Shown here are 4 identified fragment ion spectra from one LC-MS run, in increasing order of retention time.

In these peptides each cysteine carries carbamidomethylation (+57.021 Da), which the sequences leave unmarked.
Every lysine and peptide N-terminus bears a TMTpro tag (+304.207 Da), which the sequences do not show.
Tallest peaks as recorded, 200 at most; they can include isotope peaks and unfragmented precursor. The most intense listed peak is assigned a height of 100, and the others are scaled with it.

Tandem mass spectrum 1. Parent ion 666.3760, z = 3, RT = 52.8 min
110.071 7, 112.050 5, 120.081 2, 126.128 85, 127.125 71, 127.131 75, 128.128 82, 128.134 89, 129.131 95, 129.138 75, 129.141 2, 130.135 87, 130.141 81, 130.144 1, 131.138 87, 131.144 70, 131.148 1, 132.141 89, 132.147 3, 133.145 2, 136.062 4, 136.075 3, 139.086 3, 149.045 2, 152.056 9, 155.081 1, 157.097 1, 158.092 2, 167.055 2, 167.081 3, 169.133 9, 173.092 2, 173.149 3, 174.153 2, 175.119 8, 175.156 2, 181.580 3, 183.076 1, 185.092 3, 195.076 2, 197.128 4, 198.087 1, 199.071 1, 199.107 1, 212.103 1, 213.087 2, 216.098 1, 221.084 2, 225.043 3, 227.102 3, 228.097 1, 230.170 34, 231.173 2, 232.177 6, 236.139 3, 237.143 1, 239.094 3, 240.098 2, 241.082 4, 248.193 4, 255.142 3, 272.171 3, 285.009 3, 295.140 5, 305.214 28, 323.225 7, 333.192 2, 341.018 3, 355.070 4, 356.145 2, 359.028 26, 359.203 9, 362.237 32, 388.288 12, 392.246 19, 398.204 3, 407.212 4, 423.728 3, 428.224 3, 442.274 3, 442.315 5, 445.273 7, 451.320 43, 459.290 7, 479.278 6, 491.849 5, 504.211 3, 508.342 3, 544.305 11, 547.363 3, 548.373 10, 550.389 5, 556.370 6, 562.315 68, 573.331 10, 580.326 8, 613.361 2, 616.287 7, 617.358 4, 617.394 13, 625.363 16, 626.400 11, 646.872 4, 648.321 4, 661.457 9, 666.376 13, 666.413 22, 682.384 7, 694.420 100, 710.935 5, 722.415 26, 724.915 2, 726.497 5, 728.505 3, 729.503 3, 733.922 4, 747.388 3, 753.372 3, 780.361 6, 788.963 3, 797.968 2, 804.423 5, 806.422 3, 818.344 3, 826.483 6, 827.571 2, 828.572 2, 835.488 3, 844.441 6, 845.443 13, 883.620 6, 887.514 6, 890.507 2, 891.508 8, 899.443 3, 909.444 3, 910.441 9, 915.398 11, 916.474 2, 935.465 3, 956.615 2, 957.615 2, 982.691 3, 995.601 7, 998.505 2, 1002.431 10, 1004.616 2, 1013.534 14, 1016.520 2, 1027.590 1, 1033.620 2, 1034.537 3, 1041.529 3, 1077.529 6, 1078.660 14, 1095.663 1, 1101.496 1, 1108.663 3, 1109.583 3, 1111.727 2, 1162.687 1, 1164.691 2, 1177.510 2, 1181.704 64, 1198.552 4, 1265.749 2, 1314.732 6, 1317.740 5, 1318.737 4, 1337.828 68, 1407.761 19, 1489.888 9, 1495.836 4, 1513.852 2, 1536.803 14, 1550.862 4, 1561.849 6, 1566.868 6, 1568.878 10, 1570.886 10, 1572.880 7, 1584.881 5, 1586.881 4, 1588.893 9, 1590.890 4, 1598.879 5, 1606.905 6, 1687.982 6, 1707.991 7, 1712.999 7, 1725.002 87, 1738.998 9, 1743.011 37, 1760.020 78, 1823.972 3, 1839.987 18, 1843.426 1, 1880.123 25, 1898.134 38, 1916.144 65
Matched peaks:
- 451.32: y1 +K
- 883.62: y2 +K
- 442.32: y2++
- 982.69: y3 +V
- 491.85: y3++
- 1111.73: y4 +E
- 556.37: y4++
- 1337.83: y6 +PE
- 392.25: b1 +S
- 479.28: b2 +S
- 547.36: y4-H2O++
- 710.94: y7-H3PO4++
- 562.32: b3-H3PO4
- 1016.52: b7-H3PO4
- 724.92: b8-H3PO4++
- 666.38: precursor+++
- 305.21: intact tag
- 126.13: reporter ion
- 127.13: reporter ion
- 127.13: reporter ion
- 128.13: reporter ion
- 128.13: reporter ion
- 129.13: reporter ion
- 129.14: reporter ion
- 129.14: reporter ion
- 130.14: reporter ion
- 130.14: reporter ion
- 130.14: reporter ion
- 131.14: reporter ion
- 131.14: reporter ion
- 131.15: reporter ion
- 132.14: reporter ion
- 132.15: reporter ion
- 133.15: reporter ion
Matches:
* SST[Phospho]PEEVKK: firm, 99%

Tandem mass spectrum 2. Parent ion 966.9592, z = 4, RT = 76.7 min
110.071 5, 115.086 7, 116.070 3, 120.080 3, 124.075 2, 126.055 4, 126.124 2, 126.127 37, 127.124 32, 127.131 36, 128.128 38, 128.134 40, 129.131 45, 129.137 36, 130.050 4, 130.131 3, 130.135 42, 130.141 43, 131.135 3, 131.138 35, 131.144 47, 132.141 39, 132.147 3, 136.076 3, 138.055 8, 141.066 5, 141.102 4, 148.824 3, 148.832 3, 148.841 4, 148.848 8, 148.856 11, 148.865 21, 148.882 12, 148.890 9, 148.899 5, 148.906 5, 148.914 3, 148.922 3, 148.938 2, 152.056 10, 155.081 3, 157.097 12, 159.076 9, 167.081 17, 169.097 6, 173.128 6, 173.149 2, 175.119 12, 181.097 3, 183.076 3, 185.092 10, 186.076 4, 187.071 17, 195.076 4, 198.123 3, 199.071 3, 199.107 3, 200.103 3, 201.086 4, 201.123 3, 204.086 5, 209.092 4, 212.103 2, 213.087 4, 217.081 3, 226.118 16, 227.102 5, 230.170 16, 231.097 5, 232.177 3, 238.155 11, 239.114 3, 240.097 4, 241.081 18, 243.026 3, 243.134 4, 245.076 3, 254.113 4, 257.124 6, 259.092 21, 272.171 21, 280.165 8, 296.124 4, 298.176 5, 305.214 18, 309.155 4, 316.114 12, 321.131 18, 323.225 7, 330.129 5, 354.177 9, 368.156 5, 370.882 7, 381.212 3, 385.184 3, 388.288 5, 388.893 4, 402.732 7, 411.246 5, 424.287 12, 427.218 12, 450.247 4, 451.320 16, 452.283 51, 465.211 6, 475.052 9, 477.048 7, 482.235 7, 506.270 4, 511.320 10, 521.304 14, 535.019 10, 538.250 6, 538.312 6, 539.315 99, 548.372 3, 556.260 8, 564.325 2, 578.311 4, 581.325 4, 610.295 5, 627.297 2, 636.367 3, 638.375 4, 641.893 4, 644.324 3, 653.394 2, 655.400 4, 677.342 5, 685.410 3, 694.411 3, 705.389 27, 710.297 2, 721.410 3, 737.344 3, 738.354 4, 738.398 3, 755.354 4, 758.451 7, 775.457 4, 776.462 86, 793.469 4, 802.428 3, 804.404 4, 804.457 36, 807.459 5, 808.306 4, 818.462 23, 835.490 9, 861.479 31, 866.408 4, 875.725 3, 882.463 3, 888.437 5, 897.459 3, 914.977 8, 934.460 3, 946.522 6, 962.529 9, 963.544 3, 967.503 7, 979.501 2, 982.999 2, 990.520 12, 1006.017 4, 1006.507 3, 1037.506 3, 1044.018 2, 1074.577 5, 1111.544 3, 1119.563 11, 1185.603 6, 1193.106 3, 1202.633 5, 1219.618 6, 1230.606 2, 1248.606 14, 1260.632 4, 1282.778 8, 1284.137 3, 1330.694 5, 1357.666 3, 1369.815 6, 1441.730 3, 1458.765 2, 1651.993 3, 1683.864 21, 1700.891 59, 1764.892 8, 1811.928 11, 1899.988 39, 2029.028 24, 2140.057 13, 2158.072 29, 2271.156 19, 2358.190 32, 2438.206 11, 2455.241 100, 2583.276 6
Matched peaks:
- 175.12: y1 +R
- 272.17: y2 +P
- 655.40: y5 +NIR
- 802.43: y6 +M[Oxidation]
- 450.25: y7++ +P
- 578.31: y9++ +QQ
- 1764.89: y14
- 1111.54: y18++
- 452.28: b1 +F
- 539.32: b2 +S
- 636.37: b3 +P
- 411.25: y3-NH3
- 638.38: y5-NH3
- 835.49: y7-CH4SO
- 882.46: y7-NH3
- 963.54: y8-CH4SO
- 1700.89: y14-CH4SO
- 1899.99: y16-CH4SO
- 2029.03: y17-CH4SO
- 2158.07: y18-CH4SO
- 2271.16: y19-CH4SO
- 2358.19: y20-CH4SO
- 2455.24: y21-CH4SO
- 521.30: b2-H2O
- 705.39: b4-H3PO4
- 804.46: b5-H3PO4
- 861.48: b6-H3PO4
- 990.52: b7-H3PO4
- 1119.56: b8-H3PO4
- 1248.61: b9-H3PO4
- 424.29: a1
- 511.32: a2
- 280.17: internal-PSL-H2O
- 298.18: internal-PSL
- 316.11: internal-GEE
- 330.13: internal-EEA
- 354.18: internal-QPQ
- 385.18: internal-QQQ
- 427.22: internal-EPSL
- 482.24: internal-QPQQ
- 556.26: internal-PSLEE
- 610.30: internal-PQQQQ
- 627.30: internal-PSLEEA
- 738.35: internal-PQQQQQ
- 120.08: immonium F
- 305.21: intact tag
- 126.12: reporter ion
- 126.13: reporter ion
- 127.12: reporter ion
- 127.13: reporter ion
- 128.13: reporter ion
- 128.13: reporter ion
- 129.13: reporter ion
- 129.14: reporter ion
- 130.13: reporter ion
- 130.14: reporter ion
- 130.14: reporter ion
- 131.14: reporter ion
- 131.14: reporter ion
- 131.14: reporter ion
- 132.14: reporter ion
- 132.15: reporter ion
Matches:
* FSPS[Phospho]VGEEEPSLEEAQPQQQQQQPM[Oxidation]NIRPR: good, 85%
* something unlisted: speculative, 15%

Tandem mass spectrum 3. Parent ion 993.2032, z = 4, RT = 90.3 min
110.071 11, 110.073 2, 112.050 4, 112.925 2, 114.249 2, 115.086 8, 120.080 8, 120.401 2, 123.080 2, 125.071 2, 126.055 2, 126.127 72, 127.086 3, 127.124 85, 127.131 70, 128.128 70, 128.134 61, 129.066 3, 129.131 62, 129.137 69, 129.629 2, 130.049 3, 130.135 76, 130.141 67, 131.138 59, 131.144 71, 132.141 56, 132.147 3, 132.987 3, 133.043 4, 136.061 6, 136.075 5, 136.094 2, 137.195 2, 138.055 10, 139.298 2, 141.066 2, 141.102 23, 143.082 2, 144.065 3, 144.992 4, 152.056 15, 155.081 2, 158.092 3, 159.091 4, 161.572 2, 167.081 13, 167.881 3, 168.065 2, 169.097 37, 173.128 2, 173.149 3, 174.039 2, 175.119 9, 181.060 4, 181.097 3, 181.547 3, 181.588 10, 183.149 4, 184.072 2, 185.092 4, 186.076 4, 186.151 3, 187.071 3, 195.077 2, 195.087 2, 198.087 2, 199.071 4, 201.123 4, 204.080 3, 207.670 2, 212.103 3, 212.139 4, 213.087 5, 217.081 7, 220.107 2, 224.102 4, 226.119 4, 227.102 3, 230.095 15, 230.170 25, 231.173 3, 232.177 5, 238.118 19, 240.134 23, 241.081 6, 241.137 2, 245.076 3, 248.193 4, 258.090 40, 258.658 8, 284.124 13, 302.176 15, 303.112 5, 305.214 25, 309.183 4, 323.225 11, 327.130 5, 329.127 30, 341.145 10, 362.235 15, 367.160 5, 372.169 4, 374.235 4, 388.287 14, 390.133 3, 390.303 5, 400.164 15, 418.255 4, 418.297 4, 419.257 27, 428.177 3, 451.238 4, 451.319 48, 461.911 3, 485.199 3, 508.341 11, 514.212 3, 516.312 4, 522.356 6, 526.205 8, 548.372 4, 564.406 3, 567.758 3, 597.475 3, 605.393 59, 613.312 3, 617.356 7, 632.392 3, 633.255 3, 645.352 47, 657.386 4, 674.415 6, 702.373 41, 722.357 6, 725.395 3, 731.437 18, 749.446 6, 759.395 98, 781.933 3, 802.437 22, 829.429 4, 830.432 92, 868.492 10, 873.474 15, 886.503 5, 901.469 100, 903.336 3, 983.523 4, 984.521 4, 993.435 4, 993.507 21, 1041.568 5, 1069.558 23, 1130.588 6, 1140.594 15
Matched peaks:
- 451.32: y1 +K
- 508.34: y2 +G
- 605.39: y3 +P
- 362.24: b1 +G
- 419.26: b2 +G
- 516.31: b3 +P
- 645.35: b4 +E
- 702.37: b5 +G
- 759.40: b6 +G
- 830.43: b7 +A
- 901.47: b8 +A
- 1069.56: b10 +PA
- 1140.59: b11 +A
- 674.42: y4-H3PO4
- 731.44: y5-H3PO4
- 868.49: y6-H3PO4
- 983.52: y7-H3PO4
- 1130.59: y8-H3PO4
- 617.36: a4
- 802.44: a7
- 873.47: a8
- 1041.57: a10
- 115.09: internal-AA-CO
- 127.09: internal-GP-CO
- 129.07: internal-GA
- 141.10: internal-AP-CO
- 143.08: internal-AA
- 155.08: internal-GP
- 169.10: internal-AP
- 187.07: internal-EG
- 195.09: internal-HG
- 199.07: internal-DT-H2O
- 217.08: internal-DT
- 226.12: internal-GPA
- 227.10: internal-PE
- 230.10: internal-PC-CO
- 240.13: internal-AAP
- 258.09: internal-PC
- 284.12: internal-GPE
- 303.11: internal-CAA
- 329.13: internal-APC
- 341.15: internal-GPEG
- 390.13: internal-EME
- 400.16: internal-AAPC
- 514.21: internal-PADTE
- 110.07: immonium H
- 120.08: immonium F
- 133.04: immonium C(cam)
- 305.21: intact tag
- 126.13: reporter ion
- 127.12: reporter ion
- 127.13: reporter ion
- 128.13: reporter ion
- 128.13: reporter ion
- 129.13: reporter ion
- 129.14: reporter ion
- 130.14: reporter ion
- 130.14: reporter ion
- 131.14: reporter ion
- 131.14: reporter ion
- 132.14: reporter ion
- 132.15: reporter ion
- 241.14: internal-AAP iso1
- 984.52: y7-H3PO4 iso1
Matches:
* GGPEGGAAPAAPCAAGSGPADTEMEEVFDHGS[Phospho]PGK: firm, 98%

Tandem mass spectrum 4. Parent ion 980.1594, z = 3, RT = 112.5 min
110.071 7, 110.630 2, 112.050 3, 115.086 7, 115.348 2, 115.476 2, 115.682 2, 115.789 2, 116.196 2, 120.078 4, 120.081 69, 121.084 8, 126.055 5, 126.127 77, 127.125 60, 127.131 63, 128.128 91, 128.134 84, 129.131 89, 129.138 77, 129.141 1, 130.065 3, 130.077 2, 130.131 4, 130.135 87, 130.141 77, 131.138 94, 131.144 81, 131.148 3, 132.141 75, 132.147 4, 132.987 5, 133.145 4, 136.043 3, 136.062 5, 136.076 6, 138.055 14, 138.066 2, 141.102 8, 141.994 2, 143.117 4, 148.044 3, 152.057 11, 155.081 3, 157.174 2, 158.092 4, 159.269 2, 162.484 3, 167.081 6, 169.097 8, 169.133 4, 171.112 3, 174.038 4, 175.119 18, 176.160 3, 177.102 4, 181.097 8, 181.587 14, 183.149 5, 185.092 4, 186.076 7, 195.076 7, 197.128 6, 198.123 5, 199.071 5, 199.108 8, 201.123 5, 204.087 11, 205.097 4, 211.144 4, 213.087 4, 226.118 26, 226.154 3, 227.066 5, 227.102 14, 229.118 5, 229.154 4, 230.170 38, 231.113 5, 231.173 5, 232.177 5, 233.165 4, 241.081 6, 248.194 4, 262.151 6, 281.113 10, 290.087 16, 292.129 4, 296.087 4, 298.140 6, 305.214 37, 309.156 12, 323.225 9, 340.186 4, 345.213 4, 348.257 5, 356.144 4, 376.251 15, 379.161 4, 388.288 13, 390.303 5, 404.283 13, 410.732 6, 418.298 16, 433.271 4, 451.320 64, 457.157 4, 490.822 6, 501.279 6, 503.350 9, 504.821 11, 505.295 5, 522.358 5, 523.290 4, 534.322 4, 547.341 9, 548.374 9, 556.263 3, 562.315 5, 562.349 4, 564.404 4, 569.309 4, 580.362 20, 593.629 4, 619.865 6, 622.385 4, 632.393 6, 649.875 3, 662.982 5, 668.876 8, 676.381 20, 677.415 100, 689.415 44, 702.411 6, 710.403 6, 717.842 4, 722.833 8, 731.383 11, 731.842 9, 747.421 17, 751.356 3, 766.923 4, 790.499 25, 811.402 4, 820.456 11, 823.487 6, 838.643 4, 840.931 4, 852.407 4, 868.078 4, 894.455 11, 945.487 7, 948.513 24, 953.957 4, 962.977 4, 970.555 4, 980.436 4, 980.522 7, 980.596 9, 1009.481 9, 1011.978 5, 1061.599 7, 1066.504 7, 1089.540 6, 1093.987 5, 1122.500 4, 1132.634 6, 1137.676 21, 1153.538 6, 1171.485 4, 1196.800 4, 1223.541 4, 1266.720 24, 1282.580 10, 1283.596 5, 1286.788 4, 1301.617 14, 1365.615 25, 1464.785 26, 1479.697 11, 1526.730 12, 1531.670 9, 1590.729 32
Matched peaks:
- 451.32: y1 +K
- 580.36: y2 +E
- 677.42: y3 +P
- 790.50: y4 +L
- 1137.68: y7 +FTV
- 418.30: b1 +I
- 547.34: b2 +E
- 676.38: b3 +E
- 747.42: b4 +A
- 894.46: b5 +M[Oxidation]
- 1009.48: b6 +D
- 1066.50: b7 +G
- 1153.54: b8 +S
- 1282.58: b9 +E
- 562.35: y2-H2O
- 945.49: b6-CH4SO
- 1089.54: b8-CH4SO
- 1365.62: b10-H3PO4
- 1590.73: b12-H3PO4
- 390.30: a1
- 340.19: internal-LPE
- 120.08: immonium F
- 305.21: intact tag
- 126.13: reporter ion
- 127.13: reporter ion
- 127.13: reporter ion
- 128.13: reporter ion
- 128.13: reporter ion
- 129.13: reporter ion
- 129.14: reporter ion
- 129.14: reporter ion
- 130.13: reporter ion
- 130.14: reporter ion
- 130.14: reporter ion
- 131.14: reporter ion
- 131.14: reporter ion
- 131.15: reporter ion
- 132.14: reporter ion
- 132.15: reporter ion
- 133.15: reporter ion
- 121.08: immonium F iso1
Matches:
* IEEAM[Oxidation]DGSET[Phospho]PQLFTVLPEK: firm, 98%

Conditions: Sample: Mus musculus. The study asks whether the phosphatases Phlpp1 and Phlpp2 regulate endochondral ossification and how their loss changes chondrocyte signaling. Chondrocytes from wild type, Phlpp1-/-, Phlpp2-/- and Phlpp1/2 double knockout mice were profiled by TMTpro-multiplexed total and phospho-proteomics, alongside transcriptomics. Experimental condition: material: chondrocytes; extract: phosphopeptide enriched (Fe-NTA); fraction: 09. Peptides were generated by digestion with trypsin. Spectrometer: Orbitrap Fusion Lumos.